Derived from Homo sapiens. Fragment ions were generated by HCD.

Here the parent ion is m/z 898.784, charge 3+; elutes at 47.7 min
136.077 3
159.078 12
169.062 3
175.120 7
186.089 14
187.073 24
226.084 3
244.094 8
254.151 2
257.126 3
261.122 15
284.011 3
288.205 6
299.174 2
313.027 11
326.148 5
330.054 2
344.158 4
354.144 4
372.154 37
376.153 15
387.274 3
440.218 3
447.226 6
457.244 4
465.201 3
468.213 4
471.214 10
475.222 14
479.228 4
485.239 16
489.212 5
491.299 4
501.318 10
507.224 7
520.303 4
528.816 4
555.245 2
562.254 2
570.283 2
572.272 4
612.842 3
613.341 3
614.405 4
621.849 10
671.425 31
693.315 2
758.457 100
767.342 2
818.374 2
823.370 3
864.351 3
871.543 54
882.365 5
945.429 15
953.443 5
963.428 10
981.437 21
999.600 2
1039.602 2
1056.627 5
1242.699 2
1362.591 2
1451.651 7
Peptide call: [+42.0106]-AYFNDSQRQATKDAGQISGLNVLR (fairly high, 90%)
Formula: C115H184N36O39 | Monoisotopic mass: 2693.3521 Da | Matched intensity: 61% | Bond coverage: 11 of 23 | From protein: Stress-70 protein, mitochondrial (HSPA9, P38646) | Location: 195-218 | Order taken from the database: A1-K12, D13-A14
Ion assignments:
136.077 3 Imm-Y
159.078 12 int DA-CO
169.062 3 none
175.120 7 y1+
186.089 14 int GQ
187.073 24 int DA
226.084 3 none
244.094 8 int DAG
254.151 2 none
257.126 3 int AGQ
261.122 15 none
284.011 3 none
288.205 6 y2+
299.174 2 int GQI
313.027 11 none
326.148 5 none
330.054 2 none
344.158 4 none
354.144 4 none
372.154 37 int DAGQ
376.153 15 none
387.274 3 y3+
440.218 3 none
447.226 6 none
457.244 4 none
465.201 3 none
468.213 4 none
471.214 10 none
475.222 14 none
479.228 4 none
485.239 16 none
489.212 5 none
491.299 4 y9-H2O++
501.318 10 y4+
507.224 7 none
520.303 4 y10-NH3++
528.816 4 y10++
555.245 2 none
562.254 2 none
570.283 2 none
572.272 4 none
612.842 3 y12-H2O++
613.341 3 y12-NH3++
614.405 4 y5+
621.849 10 y12++
671.425 31 y6+
693.315 2 none
758.457 100 y7+
767.342 2 none
818.374 2 none
823.370 3 none
864.351 3 none
871.543 54 y8+
882.365 5 none
945.429 15 none
953.443 5 none
963.428 10 none
981.437 21 none
999.600 2 y9+
1039.602 2 y10-NH3+
1056.627 5 y10+
1242.699 2 y12+
1362.591 2 none
1451.651 7 none